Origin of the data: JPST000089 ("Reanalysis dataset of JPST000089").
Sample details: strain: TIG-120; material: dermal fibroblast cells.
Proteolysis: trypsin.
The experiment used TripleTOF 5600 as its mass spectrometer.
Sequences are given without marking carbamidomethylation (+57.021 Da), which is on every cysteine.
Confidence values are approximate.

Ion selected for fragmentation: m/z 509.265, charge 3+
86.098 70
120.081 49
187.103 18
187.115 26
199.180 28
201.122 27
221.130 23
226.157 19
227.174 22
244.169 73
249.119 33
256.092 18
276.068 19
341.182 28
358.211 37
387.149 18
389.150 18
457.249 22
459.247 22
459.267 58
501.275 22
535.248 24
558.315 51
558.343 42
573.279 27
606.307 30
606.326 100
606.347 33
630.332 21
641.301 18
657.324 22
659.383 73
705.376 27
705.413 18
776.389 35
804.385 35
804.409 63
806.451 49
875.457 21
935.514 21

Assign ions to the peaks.
244.169 -> y2 +PK, 358.211 -> y3 +N, 606.326 -> y5 +TF, 705.413 -> y6 +V, 806.451 -> y7 +T, 227.174 -> b2 +II, 573.279 -> b5 +DCA, 226.157 -> y2-H2O, 341.182 -> y3-NH3, 935.514 -> y8-H2O, 641.301 -> y11-H2O(2+), 199.180 -> a2, 389.150 -> int. IDC, 86.098 -> imm(L/I), 120.081 -> imm(F)

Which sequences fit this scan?
IIDCAFTVTFNPK
Confidence: 0.99
Alternative assignments: n/a

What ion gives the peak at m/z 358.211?
The signal at m/z 358.211 corresponds to y3, namely the last 3 residues (NPK), charge 1+.